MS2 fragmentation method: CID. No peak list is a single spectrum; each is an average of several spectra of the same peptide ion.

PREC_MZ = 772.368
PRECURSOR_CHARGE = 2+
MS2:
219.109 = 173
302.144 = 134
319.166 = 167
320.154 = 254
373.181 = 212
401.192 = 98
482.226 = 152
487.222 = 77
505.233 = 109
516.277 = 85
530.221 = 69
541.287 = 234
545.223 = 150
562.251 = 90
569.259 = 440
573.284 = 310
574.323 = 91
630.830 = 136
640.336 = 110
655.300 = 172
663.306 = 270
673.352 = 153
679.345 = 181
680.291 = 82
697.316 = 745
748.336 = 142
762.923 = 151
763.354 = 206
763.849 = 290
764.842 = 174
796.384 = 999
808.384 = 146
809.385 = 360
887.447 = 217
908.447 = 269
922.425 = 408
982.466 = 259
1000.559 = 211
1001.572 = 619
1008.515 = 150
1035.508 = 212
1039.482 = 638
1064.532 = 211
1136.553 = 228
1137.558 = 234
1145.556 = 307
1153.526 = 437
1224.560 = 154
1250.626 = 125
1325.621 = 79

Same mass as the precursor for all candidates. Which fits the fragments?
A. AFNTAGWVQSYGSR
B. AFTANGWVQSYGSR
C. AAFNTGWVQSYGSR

Option: B; peptide: AFTANGWVQSYGSR. Matched b and y ions by option: 13 for A, 16 for B and 10 for C.

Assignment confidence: confident, 99%
Annotation:
* 796.38 = y(7)
* 697.32 = y(6)
* 1039.48 = y(9)
* 569.26 = y(5)
* 1153.53 = y(10)
* 763.85 = prec-NH3++
* 663.31 = y(12)++
* 982.47 = y(8)
* 320.15 = b(3)
* 373.18 = b(4)-H2O
* 763.35 = prec-H2O++
* 219.11 = b(2)
* 319.17 = y(3)
* 1224.56 = y(11)
* 482.23 = y(4)
* 545.22 = b(6)-NH3
* 748.34 = b(7)
* 302.14 = b(3)-H2O
* 505.23 = b(5)
* 562.25 = b(6)
* 680.29 = y(6)-NH3
* 1325.62 = y(12)
* 487.22 = b(5)-H2O